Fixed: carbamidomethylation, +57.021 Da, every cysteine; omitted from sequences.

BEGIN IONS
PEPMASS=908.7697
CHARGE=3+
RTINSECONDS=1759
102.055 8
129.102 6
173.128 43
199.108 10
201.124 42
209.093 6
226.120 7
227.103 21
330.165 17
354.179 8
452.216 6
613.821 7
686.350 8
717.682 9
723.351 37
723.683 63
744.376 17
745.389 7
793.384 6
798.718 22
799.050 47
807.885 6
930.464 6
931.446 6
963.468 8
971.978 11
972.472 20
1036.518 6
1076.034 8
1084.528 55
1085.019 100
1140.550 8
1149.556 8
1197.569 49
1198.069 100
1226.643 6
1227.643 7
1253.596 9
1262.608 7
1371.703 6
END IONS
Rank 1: SLEPEPQQSLEDGSPAKGEPSQAWR with an M+1 precursor 85%
Modifications: none | Protein: Protein HID1 (HID1, Q8IV36) | Observed mass: 2723.287 Da (M+1 peak)
Identified fragments: y22^2+ 13C = 1198.069, y20^2+ = 1084.528, y22^2+ = 1197.569, y22^3+ 13C = 799.050, a2 = 173.128, b2 = 201.124, y22^3+ = 798.718, y18^2+ 13C = 972.472, y6 = 744.376, b3 = 330.165, y18^2+ = 971.978, y23-NH3^2+ = 1253.596, immonium E = 102.055, y18-NH3^2+ = 963.468, int. PQQ = 354.179, y21-NH3^2+ = 1140.550, y20-NH3^2+ = 1076.034, y11^2+ = 613.821, y11 13C = 1227.643, y15^2+ = 807.885, int. PEPQ = 452.216, y8 = 930.464, y11 = 1226.643

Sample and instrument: The sample originates from Homo sapiens. For digestion, trypsin was used. Ion dissociation was performed by HCD.